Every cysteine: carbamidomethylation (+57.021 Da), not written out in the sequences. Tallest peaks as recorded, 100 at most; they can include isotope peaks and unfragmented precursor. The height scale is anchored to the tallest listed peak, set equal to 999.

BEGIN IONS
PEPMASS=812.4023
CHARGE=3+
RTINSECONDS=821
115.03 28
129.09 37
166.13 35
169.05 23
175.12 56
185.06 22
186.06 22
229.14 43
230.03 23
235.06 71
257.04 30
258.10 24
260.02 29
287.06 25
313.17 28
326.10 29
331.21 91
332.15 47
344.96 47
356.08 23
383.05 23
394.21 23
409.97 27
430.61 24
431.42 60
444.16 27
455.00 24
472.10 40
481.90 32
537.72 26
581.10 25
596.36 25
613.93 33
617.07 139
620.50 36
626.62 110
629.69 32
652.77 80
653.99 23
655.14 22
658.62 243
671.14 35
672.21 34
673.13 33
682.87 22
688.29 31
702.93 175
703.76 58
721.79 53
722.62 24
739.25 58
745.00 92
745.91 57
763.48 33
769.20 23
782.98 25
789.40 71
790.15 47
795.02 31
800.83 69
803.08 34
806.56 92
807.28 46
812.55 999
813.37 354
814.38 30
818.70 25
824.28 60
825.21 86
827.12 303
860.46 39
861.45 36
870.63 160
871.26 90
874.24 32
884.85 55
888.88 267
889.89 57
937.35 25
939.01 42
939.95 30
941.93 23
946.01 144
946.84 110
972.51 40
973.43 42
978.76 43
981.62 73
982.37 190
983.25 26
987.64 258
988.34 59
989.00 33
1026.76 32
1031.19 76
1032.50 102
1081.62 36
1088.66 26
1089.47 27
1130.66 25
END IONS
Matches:
  SDTASPHSPLPASSQVSPSSRPSR (confidence 99%)
Formula: C100H163N33O38
Calculated monoisotopic mass: 2434.1837 Da
Error: +0.6 ppm
Intensity explained: 19%
Backbone bonds with an ion: 9 of 23
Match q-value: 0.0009
What each peak is: 972.51 -> y9, 721.79 -> y14++, 827.12 -> y16++, 870.63 -> y17++, 939.01 -> y18++, 626.62 -> y18+++, 987.64 -> y19++, 1031.19 -> y20++, 745.00 -> y22+++, 874.24 -> b18++, 185.06 -> b2-H2O, 444.16 -> b5-H2O, 806.56 -> parent-H2O+++

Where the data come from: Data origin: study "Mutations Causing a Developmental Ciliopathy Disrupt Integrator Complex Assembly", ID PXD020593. Species listed for the study: Drosophila melanogaster and Homo sapiens. Conditions of this sample: strain: S2. Proteolytic enzyme: trypsin. The experiment used Orbitrap Fusion as its mass spectrometer. Low-resolution MS/MS; allow 0.5 m/z on fragment masses.